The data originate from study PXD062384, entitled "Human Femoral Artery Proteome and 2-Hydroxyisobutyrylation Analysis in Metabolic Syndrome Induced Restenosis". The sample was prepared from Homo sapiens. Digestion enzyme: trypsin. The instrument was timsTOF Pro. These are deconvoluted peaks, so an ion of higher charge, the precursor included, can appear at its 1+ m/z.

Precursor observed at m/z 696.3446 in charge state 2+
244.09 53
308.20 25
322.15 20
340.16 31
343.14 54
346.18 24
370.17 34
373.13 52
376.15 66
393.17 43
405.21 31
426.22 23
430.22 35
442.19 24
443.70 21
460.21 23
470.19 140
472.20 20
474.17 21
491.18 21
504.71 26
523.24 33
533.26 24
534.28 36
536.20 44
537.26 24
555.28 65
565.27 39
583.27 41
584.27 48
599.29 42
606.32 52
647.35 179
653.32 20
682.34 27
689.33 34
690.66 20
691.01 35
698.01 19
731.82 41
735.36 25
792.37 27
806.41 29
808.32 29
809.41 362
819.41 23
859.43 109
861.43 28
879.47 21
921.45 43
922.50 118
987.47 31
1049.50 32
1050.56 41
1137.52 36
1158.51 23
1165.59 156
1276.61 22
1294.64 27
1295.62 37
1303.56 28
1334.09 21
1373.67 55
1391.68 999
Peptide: PEDQILYQTER (99%)
Theoretical neutral mass: 1390.6729 Da
Precursor mass error: +1.3 ppm
Explained intensity: 59%
Bonds covered: 7 of 10
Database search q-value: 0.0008
Organism: Homo sapiens
Observed mass: 1390.675 Da
Ions assigned:
244.09 53 ?
308.20 25 ?
322.15 20 ?
340.16 31 y5-NH3(2+)
343.14 54 ?
346.18 24 ?
370.17 34 ?
373.13 52 internal EDQ
376.15 66 ?
393.17 43 ?
405.21 31 y3
426.22 23 ?
430.22 35 ?
442.19 24 ?
443.70 21 ?
460.21 23 ?
470.19 140 b4
472.20 20 ?
474.17 21 ?
491.18 21 ?
504.71 26 ?
523.24 33 ?
533.26 24 y4
534.28 36 ?
536.20 44 ?
537.26 24 ?
555.28 65 a5
565.27 39 b5-H2O
583.27 41 b5
584.27 48 ?
599.29 42 ?
606.32 52 ?
647.35 179 ?
653.32 20 ?
682.34 27 ?
689.33 34 ?
690.66 20 ?
691.01 35 ?
698.01 19 ?
731.82 41 ?
735.36 25 ?
792.37 27 y6-NH3
806.41 29 ?
808.32 29 ?
809.41 362 y6
819.41 23 ?
859.43 109 b7
861.43 28 ?
879.47 21 ?
921.45 43 ?
922.50 118 y7
987.47 31 b8
1049.50 32 ?
1050.56 41 y8
1137.52 36 ?
1158.51 23 ?
1165.59 156 y9
1276.61 22 y10-H2O
1294.64 27 y10
1295.62 37 ?
1303.56 28 ?
1334.09 21 ?
1373.67 55 ?
1391.68 999 p